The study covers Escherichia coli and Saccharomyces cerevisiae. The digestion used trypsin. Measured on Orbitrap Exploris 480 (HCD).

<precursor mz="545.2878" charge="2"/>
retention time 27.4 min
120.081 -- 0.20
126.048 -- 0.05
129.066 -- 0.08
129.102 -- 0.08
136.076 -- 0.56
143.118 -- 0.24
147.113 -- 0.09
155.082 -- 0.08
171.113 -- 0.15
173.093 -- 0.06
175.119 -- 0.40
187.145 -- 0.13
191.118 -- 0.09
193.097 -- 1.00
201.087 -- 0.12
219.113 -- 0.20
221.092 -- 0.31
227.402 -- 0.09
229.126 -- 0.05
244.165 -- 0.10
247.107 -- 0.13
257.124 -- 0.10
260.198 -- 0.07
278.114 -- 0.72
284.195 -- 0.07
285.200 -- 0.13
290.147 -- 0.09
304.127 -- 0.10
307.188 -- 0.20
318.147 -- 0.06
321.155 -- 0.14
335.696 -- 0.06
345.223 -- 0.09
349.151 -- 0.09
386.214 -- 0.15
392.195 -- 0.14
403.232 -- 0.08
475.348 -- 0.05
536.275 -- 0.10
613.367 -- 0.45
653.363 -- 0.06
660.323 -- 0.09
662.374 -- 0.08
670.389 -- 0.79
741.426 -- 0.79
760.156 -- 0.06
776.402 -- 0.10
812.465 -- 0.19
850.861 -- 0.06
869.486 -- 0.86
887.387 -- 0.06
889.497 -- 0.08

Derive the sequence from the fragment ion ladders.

Taking the precursor at m/z 545.2878 with its charge of 2+, we get a neutral mass of 1088.561 Da.

y series (read from the C-terminus; start 19.018, water plus a proton):
y1 175.119: +156.101 = R
y2 290.147: +115.028 = D
y3 403.232: +113.085 = L/I
y5 613.367: +210.135 = possibly L/I + P
y6 670.389: +57.022 = G
y7 741.426: +71.037 = A
y8 812.465: +71.039 = A
y9 869.486: +57.021 = G
Delta mass, final y ion to intact peptide (MH+): 220.08 = possibly G + Y

Starting from a proton (1.007), the b series reads from the N-terminus:
b2 221.092: +220.085 = possibly G + Y
b3 278.114: +57.022 = G
b4 349.151: +71.037 = A

Combined: (220.085 Da)GAAG(210.135 Da)LDR. These steps give only the mass of each gap. L = Leu or Ile.

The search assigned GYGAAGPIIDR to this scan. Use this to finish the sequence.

GY weighs 220.085, for the gap of 220.085.
PI weighs 210.137, for the gap of 210.135.
The whole peptide comes to 1088.561 Da, against 1088.561 measured.

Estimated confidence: very strong
Interpreted peaks:
* 129.07 = int(GA)
* 136.08 = imm. Y
* 155.08 = int(GP)
* 175.12 = y1
* 193.10 = a2
* 221.09 = b2
* 257.12 = int(GAAG)
* 278.11 = b3
* 290.15 = y2
* 307.19 = y5 2+
* 321.16 = a4
* 335.70 = y6 2+
* 349.15 = b4
* 403.23 = y3
* 613.37 = y5
* 653.36 = y6-NH3
* 670.39 = y6
* 741.43 = y7
* 812.47 = y8
* 869.49 = y9